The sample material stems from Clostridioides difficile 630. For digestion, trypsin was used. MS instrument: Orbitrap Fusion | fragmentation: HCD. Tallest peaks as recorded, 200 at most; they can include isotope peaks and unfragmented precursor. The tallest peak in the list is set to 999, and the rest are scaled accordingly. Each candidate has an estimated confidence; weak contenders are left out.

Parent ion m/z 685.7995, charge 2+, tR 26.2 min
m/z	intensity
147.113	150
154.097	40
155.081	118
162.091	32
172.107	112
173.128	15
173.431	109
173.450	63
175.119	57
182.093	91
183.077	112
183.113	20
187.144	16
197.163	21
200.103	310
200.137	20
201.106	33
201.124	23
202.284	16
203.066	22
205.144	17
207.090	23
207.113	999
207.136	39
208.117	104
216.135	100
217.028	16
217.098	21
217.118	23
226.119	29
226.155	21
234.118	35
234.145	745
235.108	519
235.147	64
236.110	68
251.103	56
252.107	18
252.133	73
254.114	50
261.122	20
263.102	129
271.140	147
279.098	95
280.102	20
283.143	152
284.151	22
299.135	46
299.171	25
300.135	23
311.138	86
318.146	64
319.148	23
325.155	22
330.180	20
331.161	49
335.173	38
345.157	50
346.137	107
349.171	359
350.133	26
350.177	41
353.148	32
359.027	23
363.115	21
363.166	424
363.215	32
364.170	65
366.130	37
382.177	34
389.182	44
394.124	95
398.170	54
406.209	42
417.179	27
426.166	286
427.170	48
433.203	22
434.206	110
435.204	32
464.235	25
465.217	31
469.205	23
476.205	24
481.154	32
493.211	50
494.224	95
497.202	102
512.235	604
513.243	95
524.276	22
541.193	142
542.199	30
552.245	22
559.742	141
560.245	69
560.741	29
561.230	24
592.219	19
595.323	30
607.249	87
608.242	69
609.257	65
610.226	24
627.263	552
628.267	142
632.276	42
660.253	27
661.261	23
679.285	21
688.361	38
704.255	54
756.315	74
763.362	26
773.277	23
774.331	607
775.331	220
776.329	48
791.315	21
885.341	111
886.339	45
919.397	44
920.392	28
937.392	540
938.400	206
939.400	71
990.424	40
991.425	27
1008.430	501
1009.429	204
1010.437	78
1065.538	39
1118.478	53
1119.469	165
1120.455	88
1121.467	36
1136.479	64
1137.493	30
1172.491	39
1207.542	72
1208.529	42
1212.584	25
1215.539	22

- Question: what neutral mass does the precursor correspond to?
  Applying (m/z − 1.00728) × 2 yields 1369.584 Da.

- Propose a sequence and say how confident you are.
  - YAQAYFDYDSK: 99%

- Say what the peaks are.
  147.113: y1, 172.107: int. AQ-CO, 200.103: int. AQ, 201.106: int. AQ isotope, 203.066: int. DS, 207.113: a2, 208.117: a2 isotope, 216.135: y2-H2O, 217.098: b2-H2O, 217.118: y2-NH3, 234.145: y2, 235.108: b2, 235.147: y2 isotope, 236.110: b2 isotope, 251.103: int. DY-CO, 252.107: int. DY-CO isotope, 263.102: int. FD, 271.140: int. AQA, 279.098: int. DY, 280.102: int. DY isotope, 283.143: int. YF-CO, 311.138: int. YF, 331.161: y3-H2O, 335.173: a3, 345.157: b3-H2O, 346.137: b3-NH3, 349.171: y3, 350.177: y3 isotope, 363.166: b3, 364.170: b3 isotope, 366.130: int. YDS, 382.177: int. AYF, 394.124: int. DYD, 406.209: a4, 417.179: b4-NH3, 426.166: int. YFD, 427.170: int. YFD isotope, 434.206: b4, 469.205: y7^2, 481.154: int. DYDS, 494.224: y4-H2O, 497.202: int. AYFD, 512.235: y4, 513.243: y4 isotope, 541.193: int. FDYD, 542.199: int. FDYD isotope, 559.742: y9-H2O^2, 560.245: y9-H2O^2 isotope, 609.257: y5-H2O, 627.263: y5, 628.267: y5 isotope, 756.315: y6-H2O, 774.331: y6, 775.331: y6 isotope, 776.329: y6 2nd isotope, 937.392: y7, 938.400: y7 isotope, 939.400: y7 2nd isotope, 990.424: y8-H2O, 991.425: y8-H2O isotope, 1008.430: y8, 1009.429: y8 isotope, 1010.437: y8 2nd isotope, 1118.478: y9-H2O, 1119.469: y9-NH3, 1136.479: y9

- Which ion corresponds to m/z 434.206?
  The peak at m/z 434.206 is the ion b4, which here means the first 4 residues (YAQA), charge 1+.